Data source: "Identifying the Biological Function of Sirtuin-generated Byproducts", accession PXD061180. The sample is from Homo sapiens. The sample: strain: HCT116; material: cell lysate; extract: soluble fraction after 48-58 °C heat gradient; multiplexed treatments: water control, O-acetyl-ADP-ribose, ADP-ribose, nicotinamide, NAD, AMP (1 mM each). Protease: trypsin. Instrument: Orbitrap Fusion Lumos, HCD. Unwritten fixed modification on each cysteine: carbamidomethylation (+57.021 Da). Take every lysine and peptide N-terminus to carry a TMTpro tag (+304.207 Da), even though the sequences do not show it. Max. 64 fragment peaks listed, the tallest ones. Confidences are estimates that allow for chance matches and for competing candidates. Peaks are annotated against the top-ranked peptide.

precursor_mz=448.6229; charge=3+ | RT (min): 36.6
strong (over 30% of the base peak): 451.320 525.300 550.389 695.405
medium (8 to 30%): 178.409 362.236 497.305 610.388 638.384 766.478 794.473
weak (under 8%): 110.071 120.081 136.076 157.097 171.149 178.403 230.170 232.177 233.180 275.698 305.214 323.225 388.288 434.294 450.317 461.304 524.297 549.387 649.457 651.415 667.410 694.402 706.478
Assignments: 451.320 (y1 +K); 550.389 (y2 +V); 275.698 (y2^2+); 649.457 (y3 +V); 706.478 (y4 +G); 362.236 (b1 +G); 525.300 (b2 +Y); 638.384 (b3 +I); 695.405 (b4 +G); 794.473 (b5 +V); 434.294 (y1-NH3); 497.305 (a2); 610.388 (a3); 667.410 (a4); 766.478 (a5); 157.097 (internal GV); 136.076 (Imm-Y); 305.214 (cleaved tag)
Call: GYIGVVK
Chance of being right: 98%
Other possibilities: none
Mods: only the fixed ones
Theoretical neutral mass: 1342.8470 Da
Mass error: -0.1 ppm
Intensity explained: 89%
Bonds covered: 6 of 6